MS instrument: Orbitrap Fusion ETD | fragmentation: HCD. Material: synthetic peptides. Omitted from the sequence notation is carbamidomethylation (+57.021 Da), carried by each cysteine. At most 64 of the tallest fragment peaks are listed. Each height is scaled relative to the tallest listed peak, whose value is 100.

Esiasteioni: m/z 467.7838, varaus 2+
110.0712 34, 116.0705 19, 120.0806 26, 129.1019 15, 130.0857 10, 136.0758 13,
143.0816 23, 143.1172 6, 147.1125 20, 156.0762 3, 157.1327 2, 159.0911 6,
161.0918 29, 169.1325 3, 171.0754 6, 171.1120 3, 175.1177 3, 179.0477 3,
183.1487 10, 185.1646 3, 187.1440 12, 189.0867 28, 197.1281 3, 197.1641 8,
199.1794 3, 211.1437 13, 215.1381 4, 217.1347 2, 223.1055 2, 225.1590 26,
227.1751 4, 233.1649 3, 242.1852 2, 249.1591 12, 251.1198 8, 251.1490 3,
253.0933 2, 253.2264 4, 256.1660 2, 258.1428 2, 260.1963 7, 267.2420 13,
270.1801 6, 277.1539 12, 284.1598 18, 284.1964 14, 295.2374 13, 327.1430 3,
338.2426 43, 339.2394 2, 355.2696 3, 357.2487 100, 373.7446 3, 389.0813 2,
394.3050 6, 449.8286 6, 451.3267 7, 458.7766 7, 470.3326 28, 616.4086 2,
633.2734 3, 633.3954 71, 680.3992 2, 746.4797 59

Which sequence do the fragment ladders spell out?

The precursor at m/z 467.7838, charge 2+, has a neutral mass of 933.553 Da.

y series, C-terminal residue first, counted from water plus a proton (19.018):
y1 147.1125: +128.0947 = K
y2 260.1963: +113.0838 = L/I
y3 357.2487: +97.0524 = P
y4 470.3326: +113.0839 = L/I
y5 633.3954: +163.0628 = Y
y6 746.4797: +113.0843 = L/I
From the last y ion to the whole peptide (MH+): 188.08 = maybe G + M, or S + T; order not shown

These singly charged ions give only part of the sequence: [gap 188.08]LYLPLK. L is written for L/I.

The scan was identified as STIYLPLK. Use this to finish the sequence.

188.08 = ST (calculated 188.080)
Peptide mass: 933.554 Da (calculated).

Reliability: 0.99
Explained peaks: 129.10: y1-H2O, 130.09: y1-NH3, 136.08: Imm-Y, 147.11: y1, 161.09: a2, 171.08: b2-H2O, 183.15: internal LP-CO, 187.14: internal TI-CO, 189.09: b2, 197.13: internal TI-H2O, 211.14: internal LP, 215.14: internal TI, 242.19: y2-H2O, 249.16: internal IY-CO, 260.20: y2, 277.15: internal IY, 284.16: b3-H2O, 339.24: y3-H2O, 357.25: y3, 373.74: y6²⁺, 458.78: precursor-H2O²⁺, 470.33: y4, 633.40: y5, 746.48: y6